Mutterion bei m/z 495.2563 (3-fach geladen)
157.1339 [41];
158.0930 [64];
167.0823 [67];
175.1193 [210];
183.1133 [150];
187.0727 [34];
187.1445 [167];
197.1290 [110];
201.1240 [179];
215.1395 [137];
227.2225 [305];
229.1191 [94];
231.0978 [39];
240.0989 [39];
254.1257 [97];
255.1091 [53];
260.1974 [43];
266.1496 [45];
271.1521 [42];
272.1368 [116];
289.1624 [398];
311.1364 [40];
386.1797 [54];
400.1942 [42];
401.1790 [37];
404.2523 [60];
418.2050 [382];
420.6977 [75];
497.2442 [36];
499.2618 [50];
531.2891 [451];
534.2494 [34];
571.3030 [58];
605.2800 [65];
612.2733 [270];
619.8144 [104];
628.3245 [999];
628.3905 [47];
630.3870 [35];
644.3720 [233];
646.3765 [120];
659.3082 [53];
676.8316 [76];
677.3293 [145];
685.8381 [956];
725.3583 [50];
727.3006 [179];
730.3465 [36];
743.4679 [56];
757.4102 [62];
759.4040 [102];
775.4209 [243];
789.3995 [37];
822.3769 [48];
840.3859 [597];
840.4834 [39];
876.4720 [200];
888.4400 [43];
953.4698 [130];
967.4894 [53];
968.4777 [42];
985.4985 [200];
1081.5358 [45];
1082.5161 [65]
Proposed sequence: LDNRPEDILENR (0.99)
Formula: C61H102N20O23
Monoisotopic mass: 1482.7427 Da
Precursor error: +3.0 ppm
Share of listed intensity explained: 67%
Cleavages seen: 11 of 11
Taxon: Danio rerio
Measured neutral mass: 1482.747 Da
Order taken from the database: none
Assigned peaks: [(158.0930, "y1-NH3"), (175.1193, "y1"), (201.1240, "a2"), (229.1191, "b2"), (266.1496, "y4^2"), (271.1521, "y2-H2O"), (272.1368, "y2-NH3"), (289.1624, "y2"), (386.1797, "internal DNR"), (400.1942, "y3-H2O"), (401.1790, "y3-NH3"), (418.2050, "y3"), (420.6977, "b7^2"), (497.2442, "internal NRPE"), (499.2618, "b4"), (531.2891, "y4"), (571.3030, "y9^2"), (619.8144, "y10-NH3^2"), (628.3245, "y10^2"), (644.3720, "y5"), (676.8316, "y11-H2O^2"), (677.3293, "y11-NH3^2"), (685.8381, "y11^2"), (725.3583, "b6"), (759.4040, "y6"), (822.3769, "b7-H2O"), (840.3859, "b7"), (888.4400, "y7"), (953.4698, "b8"), (967.4894, "y8-H2O"), (968.4777, "y8-NH3"), (985.4985, "y8")]

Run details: The origin of the sample is Danio rerio. The proteins were cleaved with trypsin. Fragmentation method: HCD.